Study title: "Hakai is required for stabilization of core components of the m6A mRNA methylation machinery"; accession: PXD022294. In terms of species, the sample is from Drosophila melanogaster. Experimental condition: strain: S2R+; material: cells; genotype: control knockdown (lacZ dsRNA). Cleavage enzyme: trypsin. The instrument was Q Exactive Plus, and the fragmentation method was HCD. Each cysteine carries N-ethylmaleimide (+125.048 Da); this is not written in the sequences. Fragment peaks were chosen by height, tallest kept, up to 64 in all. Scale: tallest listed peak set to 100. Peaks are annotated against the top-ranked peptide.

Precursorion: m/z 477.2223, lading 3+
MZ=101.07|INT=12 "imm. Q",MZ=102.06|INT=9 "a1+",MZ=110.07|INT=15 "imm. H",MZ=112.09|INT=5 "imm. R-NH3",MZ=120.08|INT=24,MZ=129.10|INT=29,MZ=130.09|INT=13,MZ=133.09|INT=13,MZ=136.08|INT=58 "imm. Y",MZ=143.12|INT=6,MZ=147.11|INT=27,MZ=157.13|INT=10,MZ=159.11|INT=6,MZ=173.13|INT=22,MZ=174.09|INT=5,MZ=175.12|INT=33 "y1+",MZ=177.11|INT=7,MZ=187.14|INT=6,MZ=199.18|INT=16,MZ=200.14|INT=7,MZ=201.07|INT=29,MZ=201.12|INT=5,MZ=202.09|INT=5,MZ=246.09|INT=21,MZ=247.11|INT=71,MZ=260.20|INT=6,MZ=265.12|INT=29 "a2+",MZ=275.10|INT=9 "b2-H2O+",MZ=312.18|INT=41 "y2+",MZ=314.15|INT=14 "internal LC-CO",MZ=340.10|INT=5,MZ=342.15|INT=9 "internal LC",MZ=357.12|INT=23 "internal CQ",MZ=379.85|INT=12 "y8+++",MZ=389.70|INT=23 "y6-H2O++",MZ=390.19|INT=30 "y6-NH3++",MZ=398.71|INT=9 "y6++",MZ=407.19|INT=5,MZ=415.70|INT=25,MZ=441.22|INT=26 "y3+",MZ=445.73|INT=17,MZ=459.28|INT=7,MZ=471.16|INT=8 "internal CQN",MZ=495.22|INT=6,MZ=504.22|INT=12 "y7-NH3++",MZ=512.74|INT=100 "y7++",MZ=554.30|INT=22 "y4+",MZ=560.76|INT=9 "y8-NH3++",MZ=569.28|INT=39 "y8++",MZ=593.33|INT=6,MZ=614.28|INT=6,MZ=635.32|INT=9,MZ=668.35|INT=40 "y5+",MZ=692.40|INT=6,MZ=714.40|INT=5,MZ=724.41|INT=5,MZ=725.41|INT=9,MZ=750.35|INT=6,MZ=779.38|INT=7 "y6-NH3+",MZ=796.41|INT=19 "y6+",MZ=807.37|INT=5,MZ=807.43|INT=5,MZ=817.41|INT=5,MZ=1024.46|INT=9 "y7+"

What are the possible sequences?
1) EYLCQNLEHR (prob. 99%)